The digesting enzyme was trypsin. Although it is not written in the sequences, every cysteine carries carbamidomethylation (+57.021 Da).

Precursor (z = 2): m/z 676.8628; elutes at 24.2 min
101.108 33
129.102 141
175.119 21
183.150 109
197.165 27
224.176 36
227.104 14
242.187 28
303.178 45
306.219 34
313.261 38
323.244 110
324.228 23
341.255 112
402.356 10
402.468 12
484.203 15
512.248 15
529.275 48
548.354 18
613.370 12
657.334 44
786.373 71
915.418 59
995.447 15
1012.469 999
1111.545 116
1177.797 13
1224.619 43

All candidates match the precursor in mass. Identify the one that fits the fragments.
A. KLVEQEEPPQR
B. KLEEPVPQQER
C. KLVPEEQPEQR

C, namely KLVPEEQPEQR.

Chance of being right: 0.99
Labelled peaks: y1 +R at 175.119; y2 +Q at 303.178; y4 +PE at 529.275; y5 +Q at 657.334; y6 +E at 786.373; y7 +E at 915.418; y8 +P at 1012.469; y9 +V at 1111.545; y10 +L at 1224.619; b2 +KL at 242.187; b3 +V at 341.255; y4-NH3 at 512.248; y8-NH3 at 995.447; b2-H2O at 224.176; b3-H2O at 323.244; b3-NH3 at 324.228; a1 at 101.108; a3 at 313.261; PE internal at 227.104; PEEQ internal at 484.203